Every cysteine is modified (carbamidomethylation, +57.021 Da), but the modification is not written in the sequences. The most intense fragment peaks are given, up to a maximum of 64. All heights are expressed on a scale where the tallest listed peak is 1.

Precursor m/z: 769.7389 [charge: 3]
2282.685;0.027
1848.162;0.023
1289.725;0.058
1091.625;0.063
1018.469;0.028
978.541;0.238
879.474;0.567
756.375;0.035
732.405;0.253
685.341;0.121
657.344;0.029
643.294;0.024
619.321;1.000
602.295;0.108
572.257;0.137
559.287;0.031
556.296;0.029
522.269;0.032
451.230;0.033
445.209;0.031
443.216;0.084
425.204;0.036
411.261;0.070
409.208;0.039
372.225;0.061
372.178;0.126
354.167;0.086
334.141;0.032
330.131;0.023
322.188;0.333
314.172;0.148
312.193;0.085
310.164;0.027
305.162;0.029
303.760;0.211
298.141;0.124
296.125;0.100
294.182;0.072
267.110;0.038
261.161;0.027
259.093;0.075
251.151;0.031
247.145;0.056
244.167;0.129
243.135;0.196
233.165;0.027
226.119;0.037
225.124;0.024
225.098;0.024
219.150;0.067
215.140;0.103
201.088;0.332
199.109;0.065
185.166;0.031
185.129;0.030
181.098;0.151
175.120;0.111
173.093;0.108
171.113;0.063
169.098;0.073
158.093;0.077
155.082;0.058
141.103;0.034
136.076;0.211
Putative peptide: AELEEIAFDPTLVFIPAEFR
Confidence in the match: confident
Modifications: none; Formula: C109H163N23O32; Precursor mass error: +4.9 ppm; Intensity explained: 84%; Bonds covered: 16 of 19; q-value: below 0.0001; Taxon: Equus caballus
Ions assigned: y1 (175.12); y2 (322.19); y3 (451.23); y3^2 (226.12); y4 (522.27); y5 (619.32); y5^2 (310.16); y6 (732.41); y7 (879.47); y8 (978.54); y9 (1091.63); y11 (1289.73); b2 (201.09); b3 (314.17); b4 (443.22); b5 (572.26); b6 (685.34); b7 (756.38); b9 (1018.47); y1-NH3 (158.09); y2-NH3 (305.16); y5-NH3 (602.30); b4-H2O (425.20); a2 (173.09); a6 (657.34); internal PA-CO (141.10); internal PA (169.10); internal PT-CO (171.11); internal PT-H2O (181.10); internal IA (185.13); internal PT (199.11); internal TL (215.14); internal VF-CO (219.15); internal EL-H2O (225.12); internal FI-CO (233.17); internal EL (243.14); internal VF (247.15); internal EE (259.09); internal FI (261.16); internal PTL-H2O (294.18); internal PAE (298.14); internal PTL (312.19); internal AFD (334.14); internal ELE-H2O (354.17); internal ELE (372.18); internal PTLV (411.26); internal PAEF (445.21)

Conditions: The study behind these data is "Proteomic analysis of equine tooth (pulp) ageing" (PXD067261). Biological source: Equus caballus. The sample: material: dental pulp of cheek tooth; extract: guanidine hydrochloride extract. Digestion enzyme: trypsin. The experiment used Q Exactive HF as its mass spectrometer.